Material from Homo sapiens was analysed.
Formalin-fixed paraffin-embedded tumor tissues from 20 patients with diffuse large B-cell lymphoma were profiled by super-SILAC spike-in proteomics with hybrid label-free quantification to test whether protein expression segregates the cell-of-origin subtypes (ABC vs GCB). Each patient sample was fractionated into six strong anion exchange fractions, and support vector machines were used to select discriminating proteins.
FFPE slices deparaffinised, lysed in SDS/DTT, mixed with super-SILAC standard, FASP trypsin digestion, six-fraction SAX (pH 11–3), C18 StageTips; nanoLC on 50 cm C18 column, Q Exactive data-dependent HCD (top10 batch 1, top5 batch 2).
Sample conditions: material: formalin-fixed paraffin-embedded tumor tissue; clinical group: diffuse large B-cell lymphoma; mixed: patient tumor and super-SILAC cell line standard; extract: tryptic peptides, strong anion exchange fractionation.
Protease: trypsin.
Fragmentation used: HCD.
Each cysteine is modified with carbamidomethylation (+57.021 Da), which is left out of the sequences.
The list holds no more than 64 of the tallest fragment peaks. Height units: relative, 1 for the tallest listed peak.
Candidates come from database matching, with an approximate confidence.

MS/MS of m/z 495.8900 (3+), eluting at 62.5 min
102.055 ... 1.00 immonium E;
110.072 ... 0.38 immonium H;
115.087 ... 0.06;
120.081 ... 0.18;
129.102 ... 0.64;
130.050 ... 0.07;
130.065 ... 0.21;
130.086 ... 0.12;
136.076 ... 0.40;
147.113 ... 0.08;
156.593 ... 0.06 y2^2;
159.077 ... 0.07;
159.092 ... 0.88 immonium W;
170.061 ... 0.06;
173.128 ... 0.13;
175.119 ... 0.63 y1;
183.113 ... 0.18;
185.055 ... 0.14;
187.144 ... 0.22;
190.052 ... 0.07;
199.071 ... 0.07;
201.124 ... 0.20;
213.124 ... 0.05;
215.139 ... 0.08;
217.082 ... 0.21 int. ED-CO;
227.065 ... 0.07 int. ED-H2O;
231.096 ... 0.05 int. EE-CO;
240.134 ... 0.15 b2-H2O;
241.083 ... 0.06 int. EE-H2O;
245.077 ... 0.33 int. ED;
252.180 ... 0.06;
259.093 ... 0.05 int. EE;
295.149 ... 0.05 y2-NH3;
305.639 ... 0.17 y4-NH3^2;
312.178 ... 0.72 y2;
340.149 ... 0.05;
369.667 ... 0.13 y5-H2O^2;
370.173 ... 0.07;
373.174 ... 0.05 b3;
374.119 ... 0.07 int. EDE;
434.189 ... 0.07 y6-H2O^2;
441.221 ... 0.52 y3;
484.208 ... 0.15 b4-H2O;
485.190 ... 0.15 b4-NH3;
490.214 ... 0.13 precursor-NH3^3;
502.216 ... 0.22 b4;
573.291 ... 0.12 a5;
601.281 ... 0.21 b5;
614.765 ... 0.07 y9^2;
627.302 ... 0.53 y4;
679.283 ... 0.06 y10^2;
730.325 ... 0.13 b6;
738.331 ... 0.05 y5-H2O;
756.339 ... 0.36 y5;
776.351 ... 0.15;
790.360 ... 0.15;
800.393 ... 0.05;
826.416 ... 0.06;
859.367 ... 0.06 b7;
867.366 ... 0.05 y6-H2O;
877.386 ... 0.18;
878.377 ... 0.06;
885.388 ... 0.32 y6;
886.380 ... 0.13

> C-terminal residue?
Arginine [R].

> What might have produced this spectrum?
KEDEVEEWQ(deam)HR
Match confidence: confident, 99%

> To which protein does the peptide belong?
Ezrin (EZR, P15311), residues 438 to 448.